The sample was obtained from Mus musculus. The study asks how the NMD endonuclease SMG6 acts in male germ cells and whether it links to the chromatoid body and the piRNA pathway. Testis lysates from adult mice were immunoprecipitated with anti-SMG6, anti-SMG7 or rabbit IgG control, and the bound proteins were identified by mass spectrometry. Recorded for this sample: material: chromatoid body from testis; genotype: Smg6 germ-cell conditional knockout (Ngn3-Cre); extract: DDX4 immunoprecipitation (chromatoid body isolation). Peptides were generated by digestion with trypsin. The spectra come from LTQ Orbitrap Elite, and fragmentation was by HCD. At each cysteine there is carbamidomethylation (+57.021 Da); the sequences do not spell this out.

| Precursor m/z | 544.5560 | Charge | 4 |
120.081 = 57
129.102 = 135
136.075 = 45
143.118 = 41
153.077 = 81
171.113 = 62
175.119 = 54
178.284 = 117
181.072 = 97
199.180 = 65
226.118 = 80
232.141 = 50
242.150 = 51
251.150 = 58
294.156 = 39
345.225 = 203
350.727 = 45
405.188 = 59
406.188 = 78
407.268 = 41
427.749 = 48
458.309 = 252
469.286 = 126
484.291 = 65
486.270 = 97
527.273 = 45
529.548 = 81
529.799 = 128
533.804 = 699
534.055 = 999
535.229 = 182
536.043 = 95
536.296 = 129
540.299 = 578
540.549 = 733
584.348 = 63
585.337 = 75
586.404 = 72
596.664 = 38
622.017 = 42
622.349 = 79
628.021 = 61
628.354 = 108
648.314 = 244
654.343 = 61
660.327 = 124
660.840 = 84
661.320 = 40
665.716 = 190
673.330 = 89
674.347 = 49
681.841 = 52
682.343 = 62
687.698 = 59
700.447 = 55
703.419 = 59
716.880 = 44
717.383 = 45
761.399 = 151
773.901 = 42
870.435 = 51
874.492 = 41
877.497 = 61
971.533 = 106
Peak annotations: 153.077 a1; 175.119 y1; 181.072 b1; 232.141 y2; 294.156 b2; 345.225 y3; 350.727 y6++; 405.188 b3-NH3; 407.268 y7++; 458.309 y4; 486.270 y12+++; 540.299 precursor-NH3++++; 540.549 precursor-NH3++++ iso1; 585.337 y15+++; 586.404 y5; 628.021 y16+++; 628.354 y16+++ iso1; 665.716 y17+++; 673.330 b11-NH3++; 681.841 b11++; 682.343 b11++ iso1; 700.447 y6; 877.497 y15++
Candidate peptides:
1) [Carbamyl]-HLQLAIRNDEELNKLLGR - fairly confident
Molecular formula: C93H159N31O29 | Calculated monoisotopic mass: 2174.1920 Da | Precursor mass error: +1.3 ppm | Intensity explained: 40% | Backbone bonds with an ion: 11 of 17